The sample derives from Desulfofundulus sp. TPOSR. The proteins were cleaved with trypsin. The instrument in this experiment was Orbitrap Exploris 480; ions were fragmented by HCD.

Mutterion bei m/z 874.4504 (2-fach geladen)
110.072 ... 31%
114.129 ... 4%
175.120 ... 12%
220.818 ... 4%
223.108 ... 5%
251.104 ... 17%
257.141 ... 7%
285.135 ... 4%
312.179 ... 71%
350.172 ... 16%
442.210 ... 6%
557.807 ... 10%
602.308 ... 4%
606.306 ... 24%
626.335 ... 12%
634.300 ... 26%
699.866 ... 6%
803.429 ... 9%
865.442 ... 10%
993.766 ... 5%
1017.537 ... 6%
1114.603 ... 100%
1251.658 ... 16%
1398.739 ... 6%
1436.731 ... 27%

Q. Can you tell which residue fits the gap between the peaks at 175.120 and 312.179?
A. The difference is 137.059, which corresponds to histidine (H), residue mass 137.059.

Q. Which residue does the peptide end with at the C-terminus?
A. Arginine [R].

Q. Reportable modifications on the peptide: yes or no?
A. No modification to report.

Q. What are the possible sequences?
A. SYVFHPYSLVKDHR 99%

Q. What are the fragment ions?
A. 110.072 is imm. H | 175.120 is y1 | 223.108 is a2 | 251.104 is b2 | 257.141 is int(FH-CO) | 285.135 is int(FH) | 312.179 is y2 | 350.172 is b3 | 557.807 is y9^2 | 606.306 is a5 | 626.335 is y10^2 | 634.300 is b5 | 699.866 is y11^2 | 865.442 is p-H2O^2 | 1017.537 is y8 | 1114.603 is y9 | 1251.658 is y10 | 1398.739 is y11 | 1436.731 is b12

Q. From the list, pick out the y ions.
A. y1, y2, y8, y9, y10 and y11.

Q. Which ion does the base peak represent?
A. m/z 1114.603: y9, the last 9 residues (PYSLVKDHR), charge 1+.